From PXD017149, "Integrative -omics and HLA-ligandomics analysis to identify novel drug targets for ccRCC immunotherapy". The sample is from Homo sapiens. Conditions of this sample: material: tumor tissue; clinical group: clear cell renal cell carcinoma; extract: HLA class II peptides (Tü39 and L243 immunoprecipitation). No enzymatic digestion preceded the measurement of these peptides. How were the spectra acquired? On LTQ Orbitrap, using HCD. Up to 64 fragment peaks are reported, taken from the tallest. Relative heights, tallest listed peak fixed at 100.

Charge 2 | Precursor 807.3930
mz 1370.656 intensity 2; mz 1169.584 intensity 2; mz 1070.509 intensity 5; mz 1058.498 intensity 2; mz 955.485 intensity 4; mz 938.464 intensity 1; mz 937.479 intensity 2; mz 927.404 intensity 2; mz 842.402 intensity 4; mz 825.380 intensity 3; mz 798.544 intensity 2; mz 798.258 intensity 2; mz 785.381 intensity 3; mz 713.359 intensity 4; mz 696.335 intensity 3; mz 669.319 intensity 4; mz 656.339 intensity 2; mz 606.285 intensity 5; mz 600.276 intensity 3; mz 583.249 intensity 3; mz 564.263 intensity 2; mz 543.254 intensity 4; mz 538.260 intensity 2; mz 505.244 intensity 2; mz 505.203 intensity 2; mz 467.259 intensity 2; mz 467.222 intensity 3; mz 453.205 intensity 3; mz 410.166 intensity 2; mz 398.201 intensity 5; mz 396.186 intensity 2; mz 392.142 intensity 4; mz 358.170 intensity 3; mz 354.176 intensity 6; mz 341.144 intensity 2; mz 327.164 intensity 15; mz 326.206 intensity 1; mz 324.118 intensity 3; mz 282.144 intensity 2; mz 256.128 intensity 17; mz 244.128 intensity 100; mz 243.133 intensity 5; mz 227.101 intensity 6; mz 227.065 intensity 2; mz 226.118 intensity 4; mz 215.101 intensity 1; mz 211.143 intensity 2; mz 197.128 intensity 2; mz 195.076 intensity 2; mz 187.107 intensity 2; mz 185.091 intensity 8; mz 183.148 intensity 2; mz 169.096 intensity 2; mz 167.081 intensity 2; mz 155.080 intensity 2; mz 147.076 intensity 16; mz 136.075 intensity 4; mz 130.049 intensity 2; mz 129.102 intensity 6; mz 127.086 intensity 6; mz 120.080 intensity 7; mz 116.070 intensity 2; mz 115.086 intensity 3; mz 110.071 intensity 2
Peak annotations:
mz,ion
147.076,y1
244.128,y2
358.170,y3
155.080,b2
453.205,b5
600.276,b6
713.359,b7
842.402,b8
955.485,b9
1070.509,b10
1169.584,b11
1370.656,b13
130.049,y1-NH3
226.118,y2-H2O
227.101,y2-NH3
341.144,y3-NH3
583.249,b6-NH3
696.335,b7-NH3
825.380,b8-NH3
937.479,b9-H2O
938.464,b9-NH3
127.086,a2
167.081,internal-PS-H2O
169.096,internal-VS-H2O
185.091,internal-PS
187.107,internal-VS
215.101,internal-DV
243.133,internal-LE
282.144,internal-PPS
396.186,internal-PPSN
398.201,internal-VSNP
543.254,internal-PPSNF
656.339,internal-PPSNFL
120.080,immonium F
Candidates, best first: {"GPPSNFLEIDVSNPQ": "99%"}
Modifications: none
Molecular formula: C71H108N18O25
Monoisotopic mass: 1612.7733 Da
Share of listed intensity explained: 67%
Backbone bonds with an ion: 11 of 14
Protein: Sorting nexin-3 (SNX3, O60493)
Location: 23-37
Taxon: Homo sapiens
Neutral mass: 1612.771 Da